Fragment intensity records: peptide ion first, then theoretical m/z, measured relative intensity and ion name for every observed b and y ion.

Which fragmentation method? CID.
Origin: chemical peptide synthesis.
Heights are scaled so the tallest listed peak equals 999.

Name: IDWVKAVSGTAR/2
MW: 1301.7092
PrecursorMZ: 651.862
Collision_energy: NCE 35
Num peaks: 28
229.12 30 b2
246.16 20 y2
347.20 20 y3
357.20 10 b6(2+)
395.23 130 y8(2+)
404.23 120 y4
415.20 420 b3
444.77 80 y9(2+)
450.25 20 b8(2+)
478.76 40 b9(2+)
491.26 360 y5
514.27 210 b4
529.29 60 b10(2+)
537.81 999 y10(2+)
564.81 40 b11(2+)
590.33 490 y6
595.32 250 y11(2+)
642.36 559 b5
661.36 999 y7
713.40 210 b6
789.46 919 y8
812.47 200 b7
888.53 230 y9
899.50 70 b8
956.52 30 b9
1057.57 20 b10
1074.61 40 y10
1128.60 10 b11

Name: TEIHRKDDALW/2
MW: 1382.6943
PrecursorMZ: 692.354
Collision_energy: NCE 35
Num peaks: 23
205.10 10 y1
231.10 40 b2
318.18 30 y2
383.22 10 b6(2+)
440.74 20 b7(2+)
481.24 40 b4
498.25 60 b8(2+)
520.77 40 y8(2+)
533.77 90 b9(2+)
577.31 180 y9(2+)
590.31 999 b10(2+)
619.27 20 y5
637.34 40 b5
641.83 20 y10(2+)
747.37 20 y6
765.44 40 b6
880.46 50 b7
903.47 40 y7
995.49 90 b8
1040.53 30 y8
1066.53 40 b9
1153.61 10 y9
1179.61 30 b10

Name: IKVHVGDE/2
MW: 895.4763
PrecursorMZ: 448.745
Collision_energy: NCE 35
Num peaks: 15
148.06 150 y1
242.19 180 b2
263.09 120 y2
320.11 120 y3
341.25 70 b3
375.22 569 b7(2+)
392.20 250 y7(2+)
419.18 330 y4
478.31 310 b4
556.24 170 y5
577.38 320 b5
634.40 60 b6
655.30 999 y6
749.43 170 b7
783.40 180 y7

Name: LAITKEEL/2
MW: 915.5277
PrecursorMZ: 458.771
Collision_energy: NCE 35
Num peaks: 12
185.13 390 b2
298.21 100 b3
366.71 300 y6(2+)
393.22 50 b7(2+)
399.26 60 b4
402.23 20 y7(2+)
518.28 110 y4
619.33 500 y5
656.40 30 b6
732.41 999 y6
785.44 130 b7
803.45 110 y7

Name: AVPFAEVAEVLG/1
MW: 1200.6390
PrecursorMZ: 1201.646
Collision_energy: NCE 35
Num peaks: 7
615.31 30 b6
714.38 50 b7
785.42 40 b8
914.46 410 b9
1013.53 939 b10
1031.54 40 y10
1126.61 999 b11

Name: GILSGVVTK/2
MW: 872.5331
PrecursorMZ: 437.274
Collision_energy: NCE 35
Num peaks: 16
147.11 20 y1
171.11 260 b2
248.16 40 y2
284.20 220 b3
347.23 50 y3
352.22 340 y7(2+)
371.23 180 b4
408.76 20 y8(2+)
428.25 310 b5
446.30 30 y4
503.32 280 y5
527.32 50 b6
590.35 589 y6
626.39 40 b7
703.43 999 y7
727.43 40 b8